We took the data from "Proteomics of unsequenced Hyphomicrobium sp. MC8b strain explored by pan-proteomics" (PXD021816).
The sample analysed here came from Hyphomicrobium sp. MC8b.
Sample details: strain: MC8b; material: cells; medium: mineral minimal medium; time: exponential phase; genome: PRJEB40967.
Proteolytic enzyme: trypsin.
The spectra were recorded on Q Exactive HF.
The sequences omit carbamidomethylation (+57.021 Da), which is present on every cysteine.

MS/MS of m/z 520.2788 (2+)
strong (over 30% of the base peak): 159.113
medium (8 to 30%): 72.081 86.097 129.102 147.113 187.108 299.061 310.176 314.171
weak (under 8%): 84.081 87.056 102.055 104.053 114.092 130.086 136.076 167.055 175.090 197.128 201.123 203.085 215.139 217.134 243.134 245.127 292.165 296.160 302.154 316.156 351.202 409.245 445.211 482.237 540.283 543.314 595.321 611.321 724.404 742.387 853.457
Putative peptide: SVELAMVYK
Conf.: 99%
Intensity explained: 83%
Backbone bonds with an ion: 7 of 8
Precursor neutral mass: 1038.543 Da
Interpreted peaks: 72.081 [V immonium], 84.081 [K-NH3 immonium], 86.097 [L/I immonium], 102.055 [E immonium], 104.053 [M immonium], 129.102 [y1-H2O], 130.086 [y1-NH3], 136.076 [Y immonium], 147.113 [y1], 159.113 [a2], 175.090 [internal AM-CO], 187.108 [b2], 203.085 [internal AM], 215.139 [internal EL-CO], 243.134 [internal EL], 292.165 [y2-H2O], 296.160 [internal ELA-H2O], 302.154 [internal AMV], 310.176 [y2], 314.171 [internal ELA], 409.245 [y3], 445.211 [internal ELAM], 540.283 [y4], 611.321 [y5], 724.404 [y6], 853.457 [y7]